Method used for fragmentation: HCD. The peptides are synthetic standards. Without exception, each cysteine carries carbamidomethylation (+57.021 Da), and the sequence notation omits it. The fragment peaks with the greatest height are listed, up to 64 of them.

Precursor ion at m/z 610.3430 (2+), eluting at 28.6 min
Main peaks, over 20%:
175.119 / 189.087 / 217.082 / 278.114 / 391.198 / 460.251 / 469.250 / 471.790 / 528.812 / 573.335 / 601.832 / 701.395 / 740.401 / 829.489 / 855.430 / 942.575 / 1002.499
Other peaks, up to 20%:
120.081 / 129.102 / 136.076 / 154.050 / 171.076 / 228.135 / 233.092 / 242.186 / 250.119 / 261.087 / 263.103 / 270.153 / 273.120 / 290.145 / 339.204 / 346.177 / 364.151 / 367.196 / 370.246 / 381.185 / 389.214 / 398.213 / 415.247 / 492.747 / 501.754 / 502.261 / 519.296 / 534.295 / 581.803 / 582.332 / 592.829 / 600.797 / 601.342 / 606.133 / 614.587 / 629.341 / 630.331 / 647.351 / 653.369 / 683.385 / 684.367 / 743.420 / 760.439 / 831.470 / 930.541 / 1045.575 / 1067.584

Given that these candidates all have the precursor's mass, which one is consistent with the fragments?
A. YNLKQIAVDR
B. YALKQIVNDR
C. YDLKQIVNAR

YNLKQIAVDR, listed as A. The number of matched b and y ions is 19 for A, 5 for B and 3 for C.

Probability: 99%
Identified fragments: immonium Y 136.08 | y1 175.12 | internal-NL 228.14 | internal-LK 242.19 | a2 250.12 | b2-NH3 261.09 | y2-NH3 273.12 | b2 278.11 | y2 290.15 | internal-LKQ 370.25 | y3 389.21 | b3 391.20 | y7(2+) 415.25 | y4 460.25 | y8(2+) 471.79 | b4-NH3 502.26 | b4 519.30 | y9(2+) 528.81 | y5 573.34 | p-H2O(2+) 601.34 | p-NH3(2+) 601.83 | b5-H2O 629.34 | b5-NH3 630.33 | b5 647.35 | y6-H2O 683.39 | y6-NH3 684.37 | y6 701.40 | b6 760.44 | y7 829.49 | b7 831.47 | b8 930.54 | y8 942.58 | b9 1045.58